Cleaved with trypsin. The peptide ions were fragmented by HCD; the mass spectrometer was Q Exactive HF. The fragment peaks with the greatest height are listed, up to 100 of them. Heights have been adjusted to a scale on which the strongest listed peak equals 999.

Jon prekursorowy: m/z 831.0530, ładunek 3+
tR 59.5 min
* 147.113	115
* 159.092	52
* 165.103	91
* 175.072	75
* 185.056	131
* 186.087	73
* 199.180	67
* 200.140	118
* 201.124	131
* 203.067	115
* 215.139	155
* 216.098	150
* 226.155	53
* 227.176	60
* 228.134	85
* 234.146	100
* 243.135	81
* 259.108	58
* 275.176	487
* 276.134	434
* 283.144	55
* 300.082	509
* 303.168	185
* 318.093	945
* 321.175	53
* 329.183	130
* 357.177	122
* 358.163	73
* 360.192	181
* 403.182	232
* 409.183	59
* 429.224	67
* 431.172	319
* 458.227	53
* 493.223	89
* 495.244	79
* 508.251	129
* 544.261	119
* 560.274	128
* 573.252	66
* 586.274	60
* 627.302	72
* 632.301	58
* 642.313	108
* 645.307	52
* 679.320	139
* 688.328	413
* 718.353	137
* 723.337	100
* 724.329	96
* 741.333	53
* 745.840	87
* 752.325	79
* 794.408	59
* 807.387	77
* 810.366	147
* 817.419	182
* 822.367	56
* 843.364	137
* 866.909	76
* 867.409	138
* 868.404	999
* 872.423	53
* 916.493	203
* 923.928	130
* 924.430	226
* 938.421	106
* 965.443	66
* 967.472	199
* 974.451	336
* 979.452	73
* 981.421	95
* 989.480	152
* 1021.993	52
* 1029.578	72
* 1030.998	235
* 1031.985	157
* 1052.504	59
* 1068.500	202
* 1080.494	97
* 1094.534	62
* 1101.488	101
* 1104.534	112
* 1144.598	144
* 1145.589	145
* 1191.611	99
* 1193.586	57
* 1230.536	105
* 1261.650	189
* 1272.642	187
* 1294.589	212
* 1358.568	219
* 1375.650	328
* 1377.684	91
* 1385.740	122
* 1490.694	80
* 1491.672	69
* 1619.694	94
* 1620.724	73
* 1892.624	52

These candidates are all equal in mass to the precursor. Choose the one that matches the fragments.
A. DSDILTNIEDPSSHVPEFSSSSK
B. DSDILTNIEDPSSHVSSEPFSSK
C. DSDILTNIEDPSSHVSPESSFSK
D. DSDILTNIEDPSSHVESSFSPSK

DSDILTNIEDPSSHVPEFSSSSK, listed as A.

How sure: high
Interpreted peaks: 147.11 y1, 175.07 a2, 185.06 b2-H2O, 199.18 IL-CO internal, 200.14 NI-CO internal, 203.07 b2, 215.14 LT internal, 216.10 TN internal, 227.18 IL internal, 228.13 NI internal, 234.15 y2, 243.14 IE internal, 300.08 b3-H2O, 303.17 y3-H2O, 318.09 b3, 321.18 y3, 329.18 LTN internal, 357.18 NIE internal, 358.16 IED internal, 403.18 a4, 409.18 PSSH internal, 431.17 b4, 458.23 TNIE internal, 495.24 y5, 508.25 PSSHV internal, 544.26 b5, 627.30 b6-H2O, 642.31 y6, 645.31 b6, 679.32 y13-H2O++, 688.33 y13++, 741.33 b7-H2O, 745.84 y14++, 810.37 y15++, 866.91 y16++, 867.41 y16++ M+1, 868.40 y8, 872.42 b8, 923.93 y17++, 924.43 y17++ M+1, 965.44 y18-H2O++, 967.47 y9, 974.45 y18++, 1021.99 y19-H2O++, 1031.00 y19++, 1104.53 y10, 1375.65 y13, 1490.69 y14, 1619.69 y15